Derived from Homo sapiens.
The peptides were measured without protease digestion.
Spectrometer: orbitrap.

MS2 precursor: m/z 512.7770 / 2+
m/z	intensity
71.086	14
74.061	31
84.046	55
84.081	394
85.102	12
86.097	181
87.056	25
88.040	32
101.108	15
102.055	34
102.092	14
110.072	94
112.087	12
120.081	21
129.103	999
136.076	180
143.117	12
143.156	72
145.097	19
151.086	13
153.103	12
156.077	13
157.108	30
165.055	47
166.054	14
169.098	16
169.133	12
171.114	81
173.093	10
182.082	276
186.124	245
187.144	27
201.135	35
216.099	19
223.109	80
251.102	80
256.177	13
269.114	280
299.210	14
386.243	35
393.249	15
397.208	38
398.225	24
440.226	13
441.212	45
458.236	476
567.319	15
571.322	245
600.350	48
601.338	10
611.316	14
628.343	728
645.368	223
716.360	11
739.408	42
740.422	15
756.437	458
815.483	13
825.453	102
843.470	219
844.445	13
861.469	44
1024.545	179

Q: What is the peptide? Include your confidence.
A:
#1 RVSDLGKSY 0.99

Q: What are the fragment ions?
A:
m/z 182.082: y1
m/z 269.114: y2
m/z 397.208: y3
m/z 567.319: y5
m/z 256.177: b2
m/z 458.236: b4
m/z 571.322: b5
m/z 628.343: b6
m/z 756.437: b7
m/z 843.470: b8
m/z 251.102: y2-H2O
m/z 440.226: b4-H2O
m/z 441.212: b4-NH3
m/z 611.316: b6-NH3
m/z 739.408: b7-NH3
m/z 825.453: b8-H2O
m/z 600.350: a6
m/z 1024.545: parent
m/z 143.117: int LG-CO
m/z 171.114: int LG
m/z 186.124: int GK
m/z 299.210: int LGK
m/z 386.243: int LGKS
m/z 84.081: imm K-NH3
m/z 86.097: imm L/I
m/z 88.040: imm D
m/z 101.108: imm K
m/z 112.087: imm R-NH3
m/z 136.076: imm Y

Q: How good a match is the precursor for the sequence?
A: Since the calculated m/z is 512.7747, the error works out to +4.4 ppm.

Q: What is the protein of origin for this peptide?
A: Conserved oligomeric Golgi complex subunit 5 (COG5, Q9UP83), residues 739 to 747.

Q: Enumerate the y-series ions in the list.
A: y1, y2, y3 and y5.